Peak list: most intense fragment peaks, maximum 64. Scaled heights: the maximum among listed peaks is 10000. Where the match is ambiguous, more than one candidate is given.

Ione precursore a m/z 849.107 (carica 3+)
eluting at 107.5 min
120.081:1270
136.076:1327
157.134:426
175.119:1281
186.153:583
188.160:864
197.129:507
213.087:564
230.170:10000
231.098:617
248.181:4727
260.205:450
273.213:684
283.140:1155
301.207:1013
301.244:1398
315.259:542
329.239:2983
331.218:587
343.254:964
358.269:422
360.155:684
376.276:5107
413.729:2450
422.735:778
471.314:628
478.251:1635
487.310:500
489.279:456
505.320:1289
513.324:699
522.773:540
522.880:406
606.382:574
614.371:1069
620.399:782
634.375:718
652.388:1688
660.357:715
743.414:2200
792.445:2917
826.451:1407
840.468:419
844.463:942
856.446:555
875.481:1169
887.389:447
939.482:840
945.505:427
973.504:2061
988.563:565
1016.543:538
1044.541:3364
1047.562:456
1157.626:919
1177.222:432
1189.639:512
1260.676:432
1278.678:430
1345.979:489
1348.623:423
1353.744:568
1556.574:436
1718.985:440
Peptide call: [+229.1629]-VPSTETEALASNLM[+15.9949]GM[+15.9949]FEK[+229.1629] (confident, 99%)
Modifications: a TMT 6/10/11-plex tag on the N-terminus, oxidation on M14, oxidation on M16 and a TMT 6/10/11-plex tag on K19 | Molecular formula: C104[13C]8H183N23[15N]2O37S2 | Intensity explained: 57% | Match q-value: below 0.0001 | Source protein: Rab GDP dissociation inhibitor alpha (Gdi1, P50396) | Location: 119-137 | Order not fixed by the main ion series: P2-S3, A10-M14, G15-M16
Assigned peaks: imm F = 120.081 | cleaved tag = 230.170 | a(1) = 301.244 | b(1) = 329.239 | y(1)-H2O = 358.269 | y(1) = 376.276 | y(2)-H2O = 487.310 | y(2) = 505.320 | b(3) = 513.324 | b(4) = 614.371 | y(3)-H2O = 634.375 | y(3) = 652.388 | b(5) = 743.414 | y(5)-CH4SO = 792.445 | b(6)-H2O = 826.451 | b(6) = 844.463 | y(5) = 856.446 | y(6)-CH4SO = 939.482 | a(7) = 945.505 | b(7) = 973.504 | a(8) = 1016.543 | b(8) = 1044.541 | b(9) = 1157.626

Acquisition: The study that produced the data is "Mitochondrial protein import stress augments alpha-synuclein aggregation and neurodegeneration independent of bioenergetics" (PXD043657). Species of origin: Mus musculus. The sample: material: spinal cord, Triton X-100 insoluble fraction; extract: 0.5% Triton X-100 insoluble fraction. Protein digestion was performed with trypsin. Measured on Orbitrap Fusion Lumos.